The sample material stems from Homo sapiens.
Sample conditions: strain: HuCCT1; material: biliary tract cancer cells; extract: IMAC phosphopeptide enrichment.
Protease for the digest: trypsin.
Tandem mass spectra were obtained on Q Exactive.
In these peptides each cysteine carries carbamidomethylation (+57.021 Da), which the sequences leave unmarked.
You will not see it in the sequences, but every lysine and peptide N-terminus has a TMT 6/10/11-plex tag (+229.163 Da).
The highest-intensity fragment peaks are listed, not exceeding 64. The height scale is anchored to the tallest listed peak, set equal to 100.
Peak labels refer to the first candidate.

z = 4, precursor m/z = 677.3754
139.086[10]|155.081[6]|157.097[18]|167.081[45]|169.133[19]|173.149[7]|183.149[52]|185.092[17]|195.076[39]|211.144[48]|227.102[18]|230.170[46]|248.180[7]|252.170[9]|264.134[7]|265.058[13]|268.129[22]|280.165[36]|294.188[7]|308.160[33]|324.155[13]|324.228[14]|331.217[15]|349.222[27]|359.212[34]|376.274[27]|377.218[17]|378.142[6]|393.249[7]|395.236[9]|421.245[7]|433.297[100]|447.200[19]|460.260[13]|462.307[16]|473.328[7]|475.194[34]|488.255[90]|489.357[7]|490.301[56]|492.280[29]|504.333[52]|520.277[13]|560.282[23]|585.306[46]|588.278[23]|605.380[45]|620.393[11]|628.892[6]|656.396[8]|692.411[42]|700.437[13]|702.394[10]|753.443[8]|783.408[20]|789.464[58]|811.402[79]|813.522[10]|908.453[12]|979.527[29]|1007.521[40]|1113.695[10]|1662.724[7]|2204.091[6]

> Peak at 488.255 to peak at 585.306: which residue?
The distance between the peaks is 97.051, which fits the residue mass of proline (P), 97.053.

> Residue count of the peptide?
Length: 21 residues.

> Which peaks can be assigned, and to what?
376.27 = y1, 433.30 = y2, 504.33 = y3, 605.38 = y4, 692.41 = y5, 789.46 = y6, 395.24 = y6++, 359.21 = b1, 488.26 = b2, 585.31 = b3, 811.40 = b5, 908.45 = b6, 1007.52 = b7, 294.19 = y4-H2O++, 331.22 = a1, 460.26 = a2, 783.41 = a5, 979.53 = a7, 157.10 = internal PS-CO, 167.08 = internal PS-H2O, 183.15 = internal PI-CO, 185.09 = internal PS, 211.14 = internal PI, 227.10 = internal EP, 265.06 = internal PS(+79.97), 324.16 = internal EPP, 324.23 = internal PII, 378.14 = internal S(+79.97)PI, 475.19 = internal PS(+79.97)PI, 520.28 = internal PPEPV, 588.28 = internal PS(+79.97)PII, 230.17 = tag ion

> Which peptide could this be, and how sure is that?
EEPPEPVPS(+79.97)PIIPILPSTAGK
Certainty: near certain
Runners-up: none

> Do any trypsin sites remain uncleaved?
Missed cleavages: none.

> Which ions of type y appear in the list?
y1, y2, y3, y4, y5 and y6.

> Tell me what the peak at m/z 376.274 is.
The identity of the m/z 376.274 peak is y1: the last residue (K), charge 1+.